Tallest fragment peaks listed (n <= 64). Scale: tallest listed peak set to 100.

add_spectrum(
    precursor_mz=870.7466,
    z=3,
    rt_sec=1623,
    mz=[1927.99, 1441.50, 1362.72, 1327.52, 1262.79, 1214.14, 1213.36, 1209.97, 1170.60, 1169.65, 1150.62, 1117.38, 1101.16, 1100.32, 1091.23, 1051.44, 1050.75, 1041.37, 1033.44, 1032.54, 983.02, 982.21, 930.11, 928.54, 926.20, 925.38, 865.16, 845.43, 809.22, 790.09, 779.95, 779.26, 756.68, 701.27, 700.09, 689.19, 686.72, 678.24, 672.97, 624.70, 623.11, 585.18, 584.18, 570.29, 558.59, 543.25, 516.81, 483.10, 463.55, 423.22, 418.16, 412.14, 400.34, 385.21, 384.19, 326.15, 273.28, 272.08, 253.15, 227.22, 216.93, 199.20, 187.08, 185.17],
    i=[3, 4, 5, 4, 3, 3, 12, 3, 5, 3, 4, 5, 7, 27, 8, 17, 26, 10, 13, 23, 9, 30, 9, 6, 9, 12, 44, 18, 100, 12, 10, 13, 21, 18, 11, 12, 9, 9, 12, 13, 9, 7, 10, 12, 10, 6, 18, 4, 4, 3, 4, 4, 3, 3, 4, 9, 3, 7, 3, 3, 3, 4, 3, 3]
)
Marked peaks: y20^3 809.22; parent-H2O^3 865.16; y16^2 982.21; y18^2 1100.32; y17^2 1050.75; y9 1032.54; y9^2 516.81; y13^2 779.26; y9 13C 1033.44; b13^2 790.09; y20^2 1213.36; b8 925.38; y5 584.18; y17-H2O^2 1041.37; b8 13C 926.20; y18-H2O^2 1091.23; y2 272.08; a4 384.19; b4 412.14; b12 1441.50; b10 1150.62; y10 1169.65; y3 400.34
Proposed sequence: ANPEVHNYQPQYHPDVHPSQPR
ID confidence: confident, 99%
Mods: none | Elemental formula: C115H164N36O35 | Calculated mass: 2609.2160 Da | Error: +0.8 ppm | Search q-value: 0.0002 | Order taken from the database: A1-N2, P3-E4, N7-Y8, Q11-Y12, P14-H17, P18-S19, P21-R22

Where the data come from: Sample from Mus musculus. Experimental condition: strain: Swiss; material: brain synaptic membrane fraction; time: postnatal day 15; extract: immunoprecipitation, on-bead tryptic digest. Cleavage enzyme: trypsin. Fragmentation was carried out by HCD, with Orbitrap Fusion Lumos as the instrument. Low-resolution MS/MS; allow 0.5 m/z on fragment masses.